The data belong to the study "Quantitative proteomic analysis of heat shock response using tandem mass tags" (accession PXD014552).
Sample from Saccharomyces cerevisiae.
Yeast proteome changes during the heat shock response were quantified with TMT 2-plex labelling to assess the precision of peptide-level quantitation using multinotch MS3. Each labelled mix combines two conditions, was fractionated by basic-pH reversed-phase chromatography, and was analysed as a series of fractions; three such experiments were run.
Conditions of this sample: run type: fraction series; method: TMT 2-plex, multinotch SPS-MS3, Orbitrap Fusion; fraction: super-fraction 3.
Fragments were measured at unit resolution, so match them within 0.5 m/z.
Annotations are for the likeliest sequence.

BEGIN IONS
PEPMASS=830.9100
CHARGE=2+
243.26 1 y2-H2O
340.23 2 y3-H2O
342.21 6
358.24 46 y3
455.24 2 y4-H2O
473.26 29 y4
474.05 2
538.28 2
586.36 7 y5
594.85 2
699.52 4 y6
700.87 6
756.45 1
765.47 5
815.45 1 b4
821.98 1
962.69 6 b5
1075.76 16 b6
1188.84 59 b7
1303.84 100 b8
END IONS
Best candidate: (tmt)-YFC(cam)DFLLDPEI
Conf.: 99%
Could also be: none found
Modifications: a TMT 6/10/11-plex tag on the N-terminus and carbamidomethylation on C3
Chemical formula: C76[13C]4H114N13[15N]O22S
Theoretical neutral mass: 1659.8057 Da
Precursor mass error: -0.2 ppm
Explained intensity: 92%
Cleavages seen: 5 of 10
Source protein: Inactive metallocarboxypeptidase ECM14 (ECM14, P38836)
Protein positions: 420-430
Observed mass: 1659.805 Da
Residues the ladder does not order: Y1-D4, P9-I11